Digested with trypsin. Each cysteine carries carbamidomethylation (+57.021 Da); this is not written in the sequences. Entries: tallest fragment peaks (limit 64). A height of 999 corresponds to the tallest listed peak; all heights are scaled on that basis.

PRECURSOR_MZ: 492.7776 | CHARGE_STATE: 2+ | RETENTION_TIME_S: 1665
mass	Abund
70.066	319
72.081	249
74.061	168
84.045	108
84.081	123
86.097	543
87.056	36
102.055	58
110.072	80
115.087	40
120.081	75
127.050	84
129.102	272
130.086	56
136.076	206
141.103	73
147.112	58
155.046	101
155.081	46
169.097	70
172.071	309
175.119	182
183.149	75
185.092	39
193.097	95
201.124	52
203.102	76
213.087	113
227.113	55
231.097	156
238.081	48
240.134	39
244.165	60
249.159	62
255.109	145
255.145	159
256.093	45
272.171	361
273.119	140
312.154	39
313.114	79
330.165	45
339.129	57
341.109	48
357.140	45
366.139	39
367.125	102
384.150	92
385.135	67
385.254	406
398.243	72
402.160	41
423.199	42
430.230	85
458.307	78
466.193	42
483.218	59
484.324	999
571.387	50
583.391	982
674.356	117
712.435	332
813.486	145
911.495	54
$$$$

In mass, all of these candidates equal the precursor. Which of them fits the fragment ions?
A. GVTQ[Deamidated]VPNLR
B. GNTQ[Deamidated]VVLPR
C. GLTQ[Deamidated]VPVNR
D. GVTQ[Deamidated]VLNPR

Answer: B (GNTQ[Deamidated]VVLPR).

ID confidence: 99%
Ions assigned:
immonium P	70.066
immonium V	72.081
immonium T	74.061
immonium L/I	86.097
immonium N	87.056
b2-NH3+	155.046
b2+	172.071
y1+	175.119
TQ[Deamidated]-CO internal	203.102
TQ[Deamidated]-H2O internal	213.087
TQ[Deamidated] internal	231.097
b3-H2O+	255.109
y2-NH3+	255.145
b3-NH3+	256.093
y2+	272.171
b3+	273.119
TQ[Deamidated]V-H2O internal	312.154
TQ[Deamidated]V internal	330.165
b4-H2O+	384.150
b4-NH3+	385.135
y3+	385.254
y7-H2O++	398.243
b4+	402.160
b5-H2O+	483.218
y4+	484.324
y5+	583.391
y6+	712.435
y7+	813.486